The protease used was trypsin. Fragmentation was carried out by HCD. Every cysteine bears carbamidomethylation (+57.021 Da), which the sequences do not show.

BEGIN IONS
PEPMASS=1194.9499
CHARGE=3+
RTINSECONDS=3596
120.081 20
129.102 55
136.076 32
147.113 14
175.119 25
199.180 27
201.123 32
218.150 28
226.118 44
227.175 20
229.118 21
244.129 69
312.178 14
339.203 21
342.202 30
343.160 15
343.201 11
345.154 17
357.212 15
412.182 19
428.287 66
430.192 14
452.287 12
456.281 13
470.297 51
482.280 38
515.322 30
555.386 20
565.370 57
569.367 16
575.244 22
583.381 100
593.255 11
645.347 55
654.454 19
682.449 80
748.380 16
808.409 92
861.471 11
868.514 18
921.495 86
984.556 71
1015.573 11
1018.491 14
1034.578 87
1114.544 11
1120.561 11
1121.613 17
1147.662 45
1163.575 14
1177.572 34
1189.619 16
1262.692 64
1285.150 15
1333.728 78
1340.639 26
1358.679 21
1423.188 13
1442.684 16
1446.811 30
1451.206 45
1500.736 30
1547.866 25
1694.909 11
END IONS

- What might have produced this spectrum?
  {"DLNSYLEDKVYLTGYNFTLADILLYYGLHR": "highly likely"}

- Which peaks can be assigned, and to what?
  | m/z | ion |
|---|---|
| 120.08 | immonium F |
| 136.08 | immonium Y |
| 175.12 | y1 |
| 199.18 | int IL-CO |
| 201.12 | a2 |
| 227.18 | int IL |
| 229.12 | b2 |
| 244.13 | int DK |
| 312.18 | y2 |
| 342.20 | int DIL |
| 343.16 | b3 |
| 412.18 | b4-H2O |
| 430.19 | b4 |
| 482.28 | y4 |
| 575.24 | b5-H2O |
| 593.26 | b5 |
| 645.35 | y5 |
| 808.41 | y6 |
| 921.50 | y7 |
| 1018.49 | b17²⁺ |
| 1034.58 | y8 |
| 1147.66 | y9 |
| 1177.57 | b10 |
| 1262.69 | y10 |
| 1333.73 | y11 |
| 1340.64 | b11 |
| 1446.81 | y12 |
| 1547.87 | y13 |

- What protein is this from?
  Eukaryotic translation elongation factor 1 epsilon-1 (EEF1E1, O43324), residues 97 to 126.

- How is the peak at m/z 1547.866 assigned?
  m/z 1547.866 represents y13, namely the last 13 residues (TLADILLYYGLHR), charge 1+.

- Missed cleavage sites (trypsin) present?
  Yes; the enzyme missed 1, after K9.

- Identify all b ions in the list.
  b2, b3, b4, b5, b10, b11 and b17.